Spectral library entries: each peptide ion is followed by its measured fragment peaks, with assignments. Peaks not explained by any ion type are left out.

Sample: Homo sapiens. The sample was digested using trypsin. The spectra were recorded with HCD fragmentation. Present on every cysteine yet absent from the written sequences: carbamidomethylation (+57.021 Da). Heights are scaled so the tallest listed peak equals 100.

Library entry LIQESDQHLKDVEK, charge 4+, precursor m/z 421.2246
101.072	22	immonium Q
102.056	26	immonium E
110.072	62	immonium H
129.103	100	y1-H2O
130.087	45	y1-NH3
147.113	55	y1
199.181	92	a2
227.176	18	b2
258.145	26	y2-H2O
276.156	9	y2
375.225	25	y3
434.748	7	y7++
489.772	14	y8-H2O++
490.261	41	y8-NH3++
556.294	15	y9++
599.808	24	y10++
618.345	20	y5
655.318	6	y11-H2O++
664.327	8	y11++
731.427	15	y6
Estimated confidence: near certain